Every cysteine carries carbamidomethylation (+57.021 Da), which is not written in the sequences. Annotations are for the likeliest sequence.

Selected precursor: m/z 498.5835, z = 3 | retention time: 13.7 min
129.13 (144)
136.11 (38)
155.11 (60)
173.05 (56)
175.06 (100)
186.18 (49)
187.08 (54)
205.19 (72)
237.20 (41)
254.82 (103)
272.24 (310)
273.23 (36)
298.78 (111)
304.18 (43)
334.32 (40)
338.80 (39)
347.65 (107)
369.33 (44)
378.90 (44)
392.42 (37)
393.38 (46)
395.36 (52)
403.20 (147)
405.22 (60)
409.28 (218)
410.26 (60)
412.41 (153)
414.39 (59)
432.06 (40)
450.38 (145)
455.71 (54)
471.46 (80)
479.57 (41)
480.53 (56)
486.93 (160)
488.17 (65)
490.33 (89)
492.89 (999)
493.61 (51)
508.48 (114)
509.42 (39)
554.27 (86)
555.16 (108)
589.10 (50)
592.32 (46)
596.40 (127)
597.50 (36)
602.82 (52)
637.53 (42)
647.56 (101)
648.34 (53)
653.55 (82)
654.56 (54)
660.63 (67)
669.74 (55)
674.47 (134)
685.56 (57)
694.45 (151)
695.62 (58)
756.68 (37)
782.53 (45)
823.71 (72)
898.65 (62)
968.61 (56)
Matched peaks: 175.06 (y_1) | 272.24 (y_2) | 409.28 (y_3) | 508.48 (y_4) | 254.82 (y_4++) | 637.53 (y_5) | 694.45 (y_6) | 347.65 (y_6++) | 412.41 (y_7++) | 555.16 (y_10++) | 647.56 (y_12++) | 660.63 (b_13++) | 369.33 (b_4-NH3) | 554.27 (b_6-H2O) | 490.33 (y_9++ or y_4-H2O) | 492.89 (precursor-H2O+++) | 410.26 (y_3 M+1) | 509.42 (y_4 M+1) | 695.62 (y_6 M+1)
Proposed sequence: EAGKEGVEGEVHPR
Confidence: very strong, 99%
Elemental formula: C62H100N20O23
Bond coverage: 9 of 13
Protein: GTP pyrophosphokinase rsh (KEC54_17655, A0AAX3WRP0)
Order not fixed by the main ion series: E1-A2, G3-K4, E5-V7

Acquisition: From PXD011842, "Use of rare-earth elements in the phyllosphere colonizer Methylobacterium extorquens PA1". Organism of origin: Methylorubrum extorquens PA1. The sample: strain: PA1; material: bacterial cells. The protease here was trypsin. Instrument: Orbitrap Fusion (fragmentation by HCD). The fragment scans are low resolution (about ±0.5 m/z).